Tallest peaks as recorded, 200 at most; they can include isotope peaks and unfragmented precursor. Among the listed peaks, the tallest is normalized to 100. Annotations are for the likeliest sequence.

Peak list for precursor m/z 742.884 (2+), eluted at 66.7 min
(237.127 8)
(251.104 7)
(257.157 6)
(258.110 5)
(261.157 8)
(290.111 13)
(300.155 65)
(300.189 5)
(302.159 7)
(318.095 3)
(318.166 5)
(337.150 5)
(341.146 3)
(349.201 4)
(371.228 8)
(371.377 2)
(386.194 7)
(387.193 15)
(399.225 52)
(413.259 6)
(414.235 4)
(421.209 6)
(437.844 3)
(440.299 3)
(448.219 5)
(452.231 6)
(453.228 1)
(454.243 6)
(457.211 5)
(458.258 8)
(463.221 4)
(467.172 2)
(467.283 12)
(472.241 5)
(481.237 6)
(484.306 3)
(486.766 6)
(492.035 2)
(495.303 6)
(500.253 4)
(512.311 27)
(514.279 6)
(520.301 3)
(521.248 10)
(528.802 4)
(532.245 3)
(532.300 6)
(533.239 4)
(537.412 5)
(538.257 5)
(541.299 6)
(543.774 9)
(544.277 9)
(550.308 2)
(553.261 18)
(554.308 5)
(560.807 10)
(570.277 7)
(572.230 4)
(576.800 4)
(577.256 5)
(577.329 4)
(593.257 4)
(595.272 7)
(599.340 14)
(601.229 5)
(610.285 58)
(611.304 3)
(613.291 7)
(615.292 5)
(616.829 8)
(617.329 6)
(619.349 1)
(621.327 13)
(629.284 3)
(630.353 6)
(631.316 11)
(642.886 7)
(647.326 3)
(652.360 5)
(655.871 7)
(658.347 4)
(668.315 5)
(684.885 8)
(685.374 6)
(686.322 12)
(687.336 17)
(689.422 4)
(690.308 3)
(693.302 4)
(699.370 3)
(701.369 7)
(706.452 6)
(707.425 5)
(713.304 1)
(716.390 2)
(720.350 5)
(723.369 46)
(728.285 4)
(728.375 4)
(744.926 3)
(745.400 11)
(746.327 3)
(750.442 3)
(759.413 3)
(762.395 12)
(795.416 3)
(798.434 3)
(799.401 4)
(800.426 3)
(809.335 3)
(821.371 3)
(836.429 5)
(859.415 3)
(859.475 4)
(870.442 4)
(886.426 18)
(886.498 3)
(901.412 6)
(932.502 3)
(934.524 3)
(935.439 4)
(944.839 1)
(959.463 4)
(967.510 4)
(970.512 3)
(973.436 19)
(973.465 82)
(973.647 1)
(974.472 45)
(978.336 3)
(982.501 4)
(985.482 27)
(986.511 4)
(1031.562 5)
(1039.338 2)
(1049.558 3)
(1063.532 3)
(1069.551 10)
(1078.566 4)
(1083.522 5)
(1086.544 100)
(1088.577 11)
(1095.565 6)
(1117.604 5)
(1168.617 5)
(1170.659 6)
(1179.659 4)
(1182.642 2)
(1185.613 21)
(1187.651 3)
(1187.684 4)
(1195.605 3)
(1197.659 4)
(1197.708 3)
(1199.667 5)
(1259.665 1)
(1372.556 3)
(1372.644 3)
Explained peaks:
m/z 1086.544: y9
m/z 973.465: y8
m/z 300.155: b3
m/z 610.285: y5
m/z 399.225: b4
m/z 723.369: y6
m/z 974.472: y8 isotope
m/z 512.311: b5
m/z 1185.613: y10
m/z 886.426: y7
m/z 553.261: y4
m/z 599.340: b6
m/z 762.395: b7
m/z 544.277: y9^2+ isotope
m/z 543.774: y9^2+
m/z 371.228: a4
m/z 261.157: y2
m/z 251.104: SY internal
m/z 421.209: SYLG internal
m/z 1095.565: b10
m/z 300.189: VIS internal
m/z 463.221: LGYE internal
m/z 593.257: y5-NH3
m/z 932.502: b9
Proposed peptides:
1. GEIVISYLGYENK | 99%
Monoisotopic mass: 1483.7559 Da | Share of listed intensity explained: 47% | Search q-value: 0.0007 | Protein match: TonB-dependent Receptor Plug Domain (SAMN05444388_10978, A0A1M5S0F2) | Protein positions: 68-80 | Measured neutral mass: 1483.753 Da | Termini: one end was not made by the enzyme

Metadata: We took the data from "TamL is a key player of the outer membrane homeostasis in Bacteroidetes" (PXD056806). The sample was taken from Flavobacterium johnsoniae. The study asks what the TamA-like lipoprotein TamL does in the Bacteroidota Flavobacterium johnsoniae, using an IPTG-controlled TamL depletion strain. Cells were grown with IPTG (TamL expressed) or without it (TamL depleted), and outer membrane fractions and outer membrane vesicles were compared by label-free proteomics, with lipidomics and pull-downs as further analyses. Outer membrane or OMV proteins digested by FASP with trypsin; nanoLC (C18 Aurora 25 cm, 60 min gradient) on timsTOF Pro with DDA-PASEF. The sample: medium: CYE medium. The protease used was trypsin. Recorded on timsTOF Pro.